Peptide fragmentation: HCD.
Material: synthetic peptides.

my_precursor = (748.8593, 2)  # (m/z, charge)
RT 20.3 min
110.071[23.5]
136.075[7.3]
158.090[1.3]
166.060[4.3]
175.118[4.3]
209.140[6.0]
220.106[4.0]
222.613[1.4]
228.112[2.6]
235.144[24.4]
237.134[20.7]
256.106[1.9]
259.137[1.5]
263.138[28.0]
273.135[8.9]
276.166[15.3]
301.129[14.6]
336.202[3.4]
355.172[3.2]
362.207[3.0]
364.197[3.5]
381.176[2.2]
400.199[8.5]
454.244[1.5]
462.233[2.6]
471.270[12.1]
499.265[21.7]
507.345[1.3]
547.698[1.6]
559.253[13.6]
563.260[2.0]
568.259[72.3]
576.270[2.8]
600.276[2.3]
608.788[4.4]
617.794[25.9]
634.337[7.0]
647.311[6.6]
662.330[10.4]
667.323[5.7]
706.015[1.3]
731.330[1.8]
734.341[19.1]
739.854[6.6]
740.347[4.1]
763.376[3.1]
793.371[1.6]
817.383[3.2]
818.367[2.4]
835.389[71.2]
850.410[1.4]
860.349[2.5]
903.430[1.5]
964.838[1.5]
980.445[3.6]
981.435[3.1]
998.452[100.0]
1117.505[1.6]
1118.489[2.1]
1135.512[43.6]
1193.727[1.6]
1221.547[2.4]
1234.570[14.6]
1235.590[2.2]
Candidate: YVVHYTSANGETR
Match confidence: almost certain, 99%
Modified residues: none; Formula: C65H97N19O22; Calculated monoisotopic mass: 1495.7056 Da; Mass error: -1.0 ppm; Intensity explained: 91%; Measured neutral mass: 1495.704 Da
Fragment assignments: 175.12 y1, 276.17 y2, 462.23 y4, 576.27 y5, 647.31 y6, 734.34 y7, 835.39 y8, 998.45 y9, 1135.51 y10, 568.26 y10²⁺, 1234.57 y11, 617.79 y11²⁺, 667.32 y12²⁺, 263.14 b2, 362.21 b3, 499.27 b4, 662.33 b5, 763.38 b6, 850.41 b7, 1221.55 b11, 158.09 y1-NH3, 259.14 y2-NH3, 817.38 y8-H2O, 818.37 y8-NH3, 980.45 y9-H2O, 1117.51 y10-H2O, 1118.49 y10-NH3, 608.79 y11-H2O²⁺, 903.43 b8-H2O, 235.14 a2, 471.27 a4, 634.34 a5, 739.85 parent-H2O²⁺, 740.35 parent-NH3²⁺, 209.14 internal VH-CO, 237.13 internal VH, 273.14 internal HY-CO, 301.13 internal HY, 336.20 internal VVH, 400.20 internal VHY, 110.07 immonium H, 136.08 immonium Y